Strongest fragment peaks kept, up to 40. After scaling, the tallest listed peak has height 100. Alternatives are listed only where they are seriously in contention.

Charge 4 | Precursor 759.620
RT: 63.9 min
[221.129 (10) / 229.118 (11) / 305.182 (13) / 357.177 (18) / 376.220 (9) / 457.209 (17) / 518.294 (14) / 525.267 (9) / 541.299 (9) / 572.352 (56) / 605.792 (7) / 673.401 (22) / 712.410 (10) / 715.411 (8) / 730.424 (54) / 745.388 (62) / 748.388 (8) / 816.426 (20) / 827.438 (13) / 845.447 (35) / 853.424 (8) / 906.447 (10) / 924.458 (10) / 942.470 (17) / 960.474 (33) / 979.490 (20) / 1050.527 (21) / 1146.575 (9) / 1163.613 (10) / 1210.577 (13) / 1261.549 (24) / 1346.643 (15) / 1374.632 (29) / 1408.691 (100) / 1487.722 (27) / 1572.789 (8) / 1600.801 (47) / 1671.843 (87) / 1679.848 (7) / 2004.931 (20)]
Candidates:
  LKDEYVSC[+57.0215]EHLLLAMSDADDGTGNLLR	0.90
Chemical formula: C128H207N35O46S2
Theoretical neutral mass: 3034.4376 Da
Order not shown by the fragments: L1-V6, S7-H10, M15-D17, G23-R27
Annotation:
[221.129 (10) ? / 229.118 (11) ? / 305.182 (13) ? / 357.177 (18) ? / 376.220 (9) ? / 457.209 (17) ? / 518.294 (14) ? / 525.267 (9) ? / 541.299 (9) ? / 572.352 (56) y(5) / 605.792 (7) ? / 673.401 (22) y(6) / 712.410 (10) y(7)-18 / 715.411 (8) ? / 730.424 (54) y(7) / 745.388 (62) ? / 748.388 (8) b(6) / 816.426 (20) ? / 827.438 (13) y(8)-18 / 845.447 (35) y(8) / 853.424 (8) ? / 906.447 (10) ? / 924.458 (10) ? / 942.470 (17) y(9)-18 / 960.474 (33) y(9) / 979.490 (20) ? / 1050.527 (21) ? / 1146.575 (9) ? / 1163.613 (10) ? / 1210.577 (13) ? / 1261.549 (24) b(10) / 1346.643 (15) a(11) / 1374.632 (29) b(11) / 1408.691 (100) ? / 1487.722 (27) b(12) / 1572.789 (8) ? / 1600.801 (47) b(13) / 1671.843 (87) b(14) / 1679.848 (7) ? / 2004.931 (20) b(17)]

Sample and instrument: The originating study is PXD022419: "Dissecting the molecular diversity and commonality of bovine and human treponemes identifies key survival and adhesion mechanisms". Sample details: organism: Treponema phagedenis; material: cell pellet. Proteins were digested with trypsin. Spectra were acquired on Q Exactive.